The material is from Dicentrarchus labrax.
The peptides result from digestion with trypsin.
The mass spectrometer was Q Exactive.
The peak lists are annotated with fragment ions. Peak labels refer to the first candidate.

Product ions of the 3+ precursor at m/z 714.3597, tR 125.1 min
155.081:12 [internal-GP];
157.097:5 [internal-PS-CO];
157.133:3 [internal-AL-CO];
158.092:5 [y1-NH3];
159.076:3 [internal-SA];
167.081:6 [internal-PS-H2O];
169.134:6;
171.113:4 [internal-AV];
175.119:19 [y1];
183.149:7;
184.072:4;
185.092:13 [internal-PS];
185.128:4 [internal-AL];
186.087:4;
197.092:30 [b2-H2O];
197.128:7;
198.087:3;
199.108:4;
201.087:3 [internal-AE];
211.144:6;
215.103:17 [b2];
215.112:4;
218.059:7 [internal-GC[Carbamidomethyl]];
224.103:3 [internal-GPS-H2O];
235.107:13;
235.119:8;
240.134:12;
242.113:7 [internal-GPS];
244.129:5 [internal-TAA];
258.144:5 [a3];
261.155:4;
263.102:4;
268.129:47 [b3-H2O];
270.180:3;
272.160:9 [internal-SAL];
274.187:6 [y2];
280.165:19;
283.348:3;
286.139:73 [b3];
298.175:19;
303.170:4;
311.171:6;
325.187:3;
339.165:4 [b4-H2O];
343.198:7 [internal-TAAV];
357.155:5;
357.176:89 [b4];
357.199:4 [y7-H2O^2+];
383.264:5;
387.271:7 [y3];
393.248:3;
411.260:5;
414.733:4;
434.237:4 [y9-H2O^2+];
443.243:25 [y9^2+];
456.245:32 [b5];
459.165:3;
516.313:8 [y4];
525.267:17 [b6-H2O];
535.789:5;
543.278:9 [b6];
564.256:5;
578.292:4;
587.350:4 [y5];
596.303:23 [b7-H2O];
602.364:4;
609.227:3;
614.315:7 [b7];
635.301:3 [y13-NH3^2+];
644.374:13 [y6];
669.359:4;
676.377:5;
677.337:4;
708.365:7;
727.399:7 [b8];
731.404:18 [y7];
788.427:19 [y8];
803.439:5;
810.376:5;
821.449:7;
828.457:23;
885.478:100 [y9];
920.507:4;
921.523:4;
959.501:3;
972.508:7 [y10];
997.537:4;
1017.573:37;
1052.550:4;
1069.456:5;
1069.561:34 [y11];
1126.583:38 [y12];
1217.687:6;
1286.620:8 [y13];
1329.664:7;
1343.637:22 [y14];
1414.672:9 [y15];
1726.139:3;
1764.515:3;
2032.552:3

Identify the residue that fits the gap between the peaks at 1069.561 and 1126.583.
Delta = 57.022; match: glycine (G) (residue mass 57.021).

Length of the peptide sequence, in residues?
23 amino acid residues.

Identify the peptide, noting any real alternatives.
1. [Acetyl]-ATAAVSALAGC[Carbamidomethyl]GPSPGSGAELVR (very high)